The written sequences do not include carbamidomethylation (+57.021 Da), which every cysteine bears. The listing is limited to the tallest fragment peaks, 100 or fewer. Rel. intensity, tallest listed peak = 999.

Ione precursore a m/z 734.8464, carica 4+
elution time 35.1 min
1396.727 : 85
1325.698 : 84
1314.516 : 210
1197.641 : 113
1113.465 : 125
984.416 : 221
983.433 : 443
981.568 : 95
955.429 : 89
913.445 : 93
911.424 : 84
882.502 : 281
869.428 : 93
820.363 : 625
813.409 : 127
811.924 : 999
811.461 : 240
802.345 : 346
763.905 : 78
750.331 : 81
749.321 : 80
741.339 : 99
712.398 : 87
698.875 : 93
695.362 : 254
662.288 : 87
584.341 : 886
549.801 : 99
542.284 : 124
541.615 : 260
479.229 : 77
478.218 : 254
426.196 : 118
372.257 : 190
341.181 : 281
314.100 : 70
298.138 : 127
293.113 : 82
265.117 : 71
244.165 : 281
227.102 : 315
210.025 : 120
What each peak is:
* 227.102 = int PE
* 244.165 = y2+
* 265.117 = int YE-CO
* 293.113 = int YE
* 298.138 = int PEA
* 341.181 = int PDK
* 372.257 = y3+
* 426.196 = int PEAQ
* 541.615 = y15+++
* 584.341 = y5+
* 662.288 = b5+
* 695.362 = y6-NH3+
* 698.875 = y13++
* 712.398 = y6+
* 749.321 = b6+
* 802.345 = b7-H2O+
* 811.461 = y7+
* 811.924 = y15++
* 820.363 = b7+
* 869.428 = y16++
* 882.502 = y8+
* 955.429 = a8+
* 981.568 = y9+
* 983.433 = b8+
* 1197.641 = y11+
* 1314.516 = b11+
* 1325.698 = y12+
* 1396.727 = y13+
ID: TPYHYSAYESDPEAQSEVAVQPDKPK
Confidence in the match: 99%
Molecular formula: C130H190N32O46
Calculated monoisotopic mass: 2935.3512 Da
Precursor error: +1.8 ppm
Explained intensity: 81%
Bond coverage: 16 of 25
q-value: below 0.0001
From protein: Carbamoyl phosphate synthase large chain (carB, A0A9R0NVB2)
Neutral mass: 2935.356 Da
Order not fixed by the main ion series: T1-Y5, E9-S10, P12-E13, S16-E17, P22-D23, P25-K26

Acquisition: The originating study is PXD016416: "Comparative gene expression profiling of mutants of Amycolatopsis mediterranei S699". In terms of species, the sample is from Amycolatopsis mediterranei S699. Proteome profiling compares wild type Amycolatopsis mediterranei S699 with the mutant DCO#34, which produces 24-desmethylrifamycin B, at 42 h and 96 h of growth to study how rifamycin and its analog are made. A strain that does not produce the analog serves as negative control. Experimental condition: material: cells. The proteins had been digested by trypsin. Data acquired on Q Exactive.